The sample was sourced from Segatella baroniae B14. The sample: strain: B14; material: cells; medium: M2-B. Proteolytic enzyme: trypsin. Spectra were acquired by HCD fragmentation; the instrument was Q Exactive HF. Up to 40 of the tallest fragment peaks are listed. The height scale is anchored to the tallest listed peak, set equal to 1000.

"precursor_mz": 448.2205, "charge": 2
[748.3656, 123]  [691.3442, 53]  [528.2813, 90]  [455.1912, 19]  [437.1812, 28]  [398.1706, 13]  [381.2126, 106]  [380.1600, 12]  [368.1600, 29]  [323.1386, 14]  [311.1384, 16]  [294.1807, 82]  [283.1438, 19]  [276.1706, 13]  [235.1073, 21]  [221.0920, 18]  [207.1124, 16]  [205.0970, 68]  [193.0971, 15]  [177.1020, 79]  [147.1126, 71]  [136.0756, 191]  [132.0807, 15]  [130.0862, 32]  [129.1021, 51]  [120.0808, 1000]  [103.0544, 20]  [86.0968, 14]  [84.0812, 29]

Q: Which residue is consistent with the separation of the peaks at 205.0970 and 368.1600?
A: The gap equals 163.0630 and corresponds to tyrosine (Y), which has a residue mass of 163.0633.

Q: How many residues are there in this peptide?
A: It has 7 residues.

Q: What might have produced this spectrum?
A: FGYFSFK
How sure: 0.99
Not ruled out: none close

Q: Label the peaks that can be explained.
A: 84.0812 imm(K-NH3) | 120.0808 imm(F) | 129.1021 y(1)-H2O | 130.0862 y(1)-NH3 | 136.0756 imm(Y) | 147.1126 y(1) | 177.1020 a(2) | 193.0971 internal GY-CO | 205.0970 b(2) | 207.1124 internal FS-CO | 221.0920 internal GY | 235.1073 internal FS | 276.1706 y(2)-H2O | 283.1438 internal YF-CO | 294.1807 y(2) | 311.1384 internal YF | 368.1600 b(3) | 380.1600 internal YFS-H2O | 381.2126 y(3) | 398.1706 internal YFS | 455.1912 internal GYFS | 528.2813 y(4) | 691.3442 y(5) | 748.3656 y(6)